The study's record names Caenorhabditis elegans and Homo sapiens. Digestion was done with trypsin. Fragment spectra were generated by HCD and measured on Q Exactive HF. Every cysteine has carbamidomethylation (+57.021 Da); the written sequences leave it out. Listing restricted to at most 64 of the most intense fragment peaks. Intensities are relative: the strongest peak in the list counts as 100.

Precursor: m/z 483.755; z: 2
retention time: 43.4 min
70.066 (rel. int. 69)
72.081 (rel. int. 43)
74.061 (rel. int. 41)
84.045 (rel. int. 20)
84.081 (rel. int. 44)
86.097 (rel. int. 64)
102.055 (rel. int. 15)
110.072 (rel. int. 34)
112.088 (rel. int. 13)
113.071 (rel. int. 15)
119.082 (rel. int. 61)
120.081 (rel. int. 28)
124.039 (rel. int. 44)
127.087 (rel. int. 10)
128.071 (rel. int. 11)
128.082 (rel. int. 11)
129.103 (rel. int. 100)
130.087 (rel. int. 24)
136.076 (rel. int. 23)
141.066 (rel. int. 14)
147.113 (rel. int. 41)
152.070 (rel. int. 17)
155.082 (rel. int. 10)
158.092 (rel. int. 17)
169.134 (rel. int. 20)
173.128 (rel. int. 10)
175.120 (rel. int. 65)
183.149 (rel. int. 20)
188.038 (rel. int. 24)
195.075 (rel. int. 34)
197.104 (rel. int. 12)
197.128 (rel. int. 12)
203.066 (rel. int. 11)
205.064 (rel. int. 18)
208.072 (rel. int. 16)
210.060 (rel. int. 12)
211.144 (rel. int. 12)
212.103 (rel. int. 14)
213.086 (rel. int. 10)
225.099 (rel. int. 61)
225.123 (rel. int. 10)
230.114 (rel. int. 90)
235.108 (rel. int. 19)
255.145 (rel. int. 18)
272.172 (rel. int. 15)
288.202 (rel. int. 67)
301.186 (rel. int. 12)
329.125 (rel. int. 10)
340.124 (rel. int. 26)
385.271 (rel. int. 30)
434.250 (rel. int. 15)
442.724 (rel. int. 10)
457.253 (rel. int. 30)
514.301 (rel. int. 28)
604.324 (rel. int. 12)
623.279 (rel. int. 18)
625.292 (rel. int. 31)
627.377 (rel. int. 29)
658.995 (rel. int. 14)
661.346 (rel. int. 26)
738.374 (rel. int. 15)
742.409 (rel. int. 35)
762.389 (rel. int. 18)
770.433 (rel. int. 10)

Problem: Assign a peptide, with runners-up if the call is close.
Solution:
  SHDIPELR (prob. 98%)

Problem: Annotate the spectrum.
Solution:
| m/z | ion |
|---|---|
| 70.066 | immonium P |
| 288.202 | y_2 |
| 175.120 | y_1 |
| 86.097 | immonium L/I |
| 225.099 | b_2 |
| 742.409 | y_6 |
| 110.072 | immonium H |
| 627.377 | y_5 |
| 514.301 | y_4 |
| 340.124 | b_3 |
| 84.045 | immonium E-H2O |
| 158.092 | y_1-NH3 |
| 102.055 | immonium E |
| 112.088 | immonium R-NH3 |
| 197.104 | a_2 |

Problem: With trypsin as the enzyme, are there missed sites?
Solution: None were missed.

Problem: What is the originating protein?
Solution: Medium-chain acyl-CoA ligase ACSF2, mitochondrial (acs-2, O18693, Caenorhabditis elegans), residues 196 to 203.

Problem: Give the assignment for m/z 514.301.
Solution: You are looking at y_4 at m/z 514.301, which corresponds to the last 4 residues (PELR), charge 1+.